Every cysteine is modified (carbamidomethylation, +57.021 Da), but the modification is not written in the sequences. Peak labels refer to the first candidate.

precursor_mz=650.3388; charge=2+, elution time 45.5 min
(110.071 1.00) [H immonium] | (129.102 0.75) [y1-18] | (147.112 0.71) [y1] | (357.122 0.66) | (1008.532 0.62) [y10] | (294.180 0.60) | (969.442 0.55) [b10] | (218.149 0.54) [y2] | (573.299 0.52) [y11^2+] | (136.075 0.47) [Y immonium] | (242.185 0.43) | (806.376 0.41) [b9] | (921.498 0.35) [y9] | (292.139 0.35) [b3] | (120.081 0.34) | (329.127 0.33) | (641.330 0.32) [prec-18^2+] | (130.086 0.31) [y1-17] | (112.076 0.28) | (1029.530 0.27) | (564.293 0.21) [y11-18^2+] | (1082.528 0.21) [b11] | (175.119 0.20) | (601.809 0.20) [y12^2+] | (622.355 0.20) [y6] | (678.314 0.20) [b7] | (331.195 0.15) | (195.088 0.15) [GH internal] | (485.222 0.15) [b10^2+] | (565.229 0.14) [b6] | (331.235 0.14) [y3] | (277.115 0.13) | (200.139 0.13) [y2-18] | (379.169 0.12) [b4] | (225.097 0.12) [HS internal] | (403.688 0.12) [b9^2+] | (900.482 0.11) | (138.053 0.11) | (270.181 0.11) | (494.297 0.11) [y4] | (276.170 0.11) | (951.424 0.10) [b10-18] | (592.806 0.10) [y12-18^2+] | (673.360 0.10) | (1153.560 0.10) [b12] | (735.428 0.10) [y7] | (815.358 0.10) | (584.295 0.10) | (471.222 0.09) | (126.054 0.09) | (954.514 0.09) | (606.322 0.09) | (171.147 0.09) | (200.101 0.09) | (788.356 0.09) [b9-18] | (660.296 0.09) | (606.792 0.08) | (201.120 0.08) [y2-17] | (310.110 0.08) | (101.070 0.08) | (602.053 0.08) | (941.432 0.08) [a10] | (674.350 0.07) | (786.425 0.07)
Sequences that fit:
1) PGHSGEIGAYIAK, high
Mods: none | Bond coverage: 10 of 12

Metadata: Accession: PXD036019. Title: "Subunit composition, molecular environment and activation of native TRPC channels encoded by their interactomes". Species listed for the study: Mus musculus and Rattus norvegicus. Recorded for this sample: material: brain plasma membrane-enriched fraction; genotype: TRPC1 knockout; treatment: affinity purification with anti-TRPC1 antibodies (1A+1B); extract: solubilised in ComplexioLyte CL-91. Cleavage enzyme: trypsin.